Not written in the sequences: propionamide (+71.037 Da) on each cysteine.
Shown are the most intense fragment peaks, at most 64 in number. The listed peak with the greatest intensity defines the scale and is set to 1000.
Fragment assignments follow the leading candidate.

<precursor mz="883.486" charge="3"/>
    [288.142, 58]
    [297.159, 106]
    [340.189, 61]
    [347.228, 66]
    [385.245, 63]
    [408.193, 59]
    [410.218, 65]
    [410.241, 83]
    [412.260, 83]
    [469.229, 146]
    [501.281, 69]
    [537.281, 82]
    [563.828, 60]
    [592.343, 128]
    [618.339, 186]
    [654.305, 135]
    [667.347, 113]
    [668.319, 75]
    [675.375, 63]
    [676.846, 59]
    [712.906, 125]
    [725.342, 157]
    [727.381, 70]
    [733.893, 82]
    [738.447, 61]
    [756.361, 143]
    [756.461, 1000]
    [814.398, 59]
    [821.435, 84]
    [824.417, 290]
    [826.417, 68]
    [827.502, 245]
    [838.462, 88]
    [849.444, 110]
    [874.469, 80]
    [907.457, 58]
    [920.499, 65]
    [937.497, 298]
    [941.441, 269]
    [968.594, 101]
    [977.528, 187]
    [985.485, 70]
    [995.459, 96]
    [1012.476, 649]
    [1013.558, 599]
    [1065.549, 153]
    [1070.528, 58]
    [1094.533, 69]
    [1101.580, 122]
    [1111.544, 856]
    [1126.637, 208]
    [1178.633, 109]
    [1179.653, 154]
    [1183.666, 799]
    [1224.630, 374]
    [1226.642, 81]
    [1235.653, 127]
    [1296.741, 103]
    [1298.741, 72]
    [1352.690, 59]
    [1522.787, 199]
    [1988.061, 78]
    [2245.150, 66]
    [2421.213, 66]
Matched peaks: 347.228 y(3)+ +SIK, 756.461 y(7)+, 827.502 y(8)+ +A, 1013.558 y(10)+ +EG, 1126.637 y(11)+ +I, 563.828 y(11)++, 1183.666 y(12)+ +G, 592.343 y(12)++, 1296.741 y(13)+ +L, 712.906 y(14)++ +Q, 288.142 b(2)+ +CL, 756.361 b(6)+, 941.441 b(8)+ +GQ, 1012.476 b(9)+ +A, 1111.544 b(10)+ +V, 1224.630 b(11)+ +L, 1352.690 b(12)+ +Q, 1522.787 b(14)+ +LG, 738.447 y(7)-H2O+, 995.459 b(9)-NH3+, 1094.533 b(10)-NH3+, 340.189 int(PLE), 385.245 int(ALSI), 410.241 int(PQAL), 469.229 int(PLEE), 654.305 int(PLEEGQ)
Proposed sequence: CLPLEEGQAVLQLGIEGAPQALSIK 0.99
Theoretical neutral mass: 2647.4255 Da
Cleavages seen: 13 of 24
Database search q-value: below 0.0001
Protein's organism: Homo sapiens
Precursor neutral mass: 2647.436 Da
Residues the ladder does not order: C1-L2, P3-E6, G7-Q8, E16-G17, P19-L22, S23-K25

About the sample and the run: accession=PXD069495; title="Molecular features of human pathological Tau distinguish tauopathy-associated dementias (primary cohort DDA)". Sample origin: Homo sapiens. Experimental condition: material: cerebral cortex; clinical group: chronic traumatic encephalopathy; extract: sarkosyl-insoluble fraction. The proteins were cleaved with trypsin. The measurements were made on timsTOF Pro.